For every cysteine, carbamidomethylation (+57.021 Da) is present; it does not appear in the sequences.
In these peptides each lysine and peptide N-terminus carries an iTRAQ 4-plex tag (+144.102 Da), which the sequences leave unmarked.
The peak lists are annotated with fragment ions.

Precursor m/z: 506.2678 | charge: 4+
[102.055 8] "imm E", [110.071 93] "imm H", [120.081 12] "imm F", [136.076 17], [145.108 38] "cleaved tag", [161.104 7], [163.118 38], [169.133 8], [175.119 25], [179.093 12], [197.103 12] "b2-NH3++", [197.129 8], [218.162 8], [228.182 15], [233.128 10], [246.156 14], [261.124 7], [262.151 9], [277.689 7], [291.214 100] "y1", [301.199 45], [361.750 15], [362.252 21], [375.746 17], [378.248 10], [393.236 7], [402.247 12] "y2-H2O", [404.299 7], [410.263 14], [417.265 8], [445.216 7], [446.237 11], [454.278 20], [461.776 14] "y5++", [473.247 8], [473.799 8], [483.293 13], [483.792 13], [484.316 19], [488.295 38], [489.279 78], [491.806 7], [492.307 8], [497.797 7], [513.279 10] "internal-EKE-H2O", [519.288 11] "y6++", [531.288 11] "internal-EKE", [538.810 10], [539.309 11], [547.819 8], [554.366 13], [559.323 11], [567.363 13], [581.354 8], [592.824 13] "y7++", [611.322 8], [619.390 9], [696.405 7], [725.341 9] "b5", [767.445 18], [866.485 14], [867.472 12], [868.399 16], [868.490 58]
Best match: HQEGEIFDTEKEK - 90%
Modifications: only the fixed ones
Intensity explained: 30%
Source protein: Large ribosomal subunit protein eL6 (Rpl6, P47911)
Taxon: Mus musculus
Precursor neutral mass: 2021.042 Da

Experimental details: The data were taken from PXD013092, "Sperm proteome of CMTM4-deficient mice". Source organism: Mus musculus. Sample details: material: sperm; itraq mix: Cmtm4 knockout and wild type. Digestion enzyme: trypsin. Spectrometer: Q Exactive.